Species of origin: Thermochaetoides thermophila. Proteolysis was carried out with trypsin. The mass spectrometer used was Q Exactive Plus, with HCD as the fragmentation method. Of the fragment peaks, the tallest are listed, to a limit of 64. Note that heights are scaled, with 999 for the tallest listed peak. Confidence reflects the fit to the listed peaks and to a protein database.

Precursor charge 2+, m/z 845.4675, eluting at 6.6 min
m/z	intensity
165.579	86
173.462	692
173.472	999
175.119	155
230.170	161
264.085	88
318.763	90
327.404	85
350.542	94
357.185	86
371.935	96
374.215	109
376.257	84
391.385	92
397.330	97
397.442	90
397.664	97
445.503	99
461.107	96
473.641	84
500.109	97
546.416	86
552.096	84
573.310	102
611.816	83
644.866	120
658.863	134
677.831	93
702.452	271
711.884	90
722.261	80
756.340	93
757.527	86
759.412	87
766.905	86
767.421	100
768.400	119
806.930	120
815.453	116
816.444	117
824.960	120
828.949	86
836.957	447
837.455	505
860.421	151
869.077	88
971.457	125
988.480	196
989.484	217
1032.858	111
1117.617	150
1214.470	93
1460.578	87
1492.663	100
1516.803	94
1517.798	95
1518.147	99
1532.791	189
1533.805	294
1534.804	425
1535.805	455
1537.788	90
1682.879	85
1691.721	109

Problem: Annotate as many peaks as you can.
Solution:
175.12 y1+
230.17 whole tag
357.19 y3-NH3+
374.22 y3+
573.31 y5+
658.86 b8++
702.45 b2+
836.96 precursor-NH3++
837.46 precursor-NH3++ isotope
860.42 y8+
971.46 y9-NH3+
988.48 y9+
989.48 y9+ isotope
1117.62 b6+

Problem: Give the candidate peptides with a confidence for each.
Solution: {"[TMT6plex]-K[TMT6plex]DQASEAQAQR": "confident, 98%"}

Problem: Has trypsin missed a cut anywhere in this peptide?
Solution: Missed cleavage count: 1; located after K1.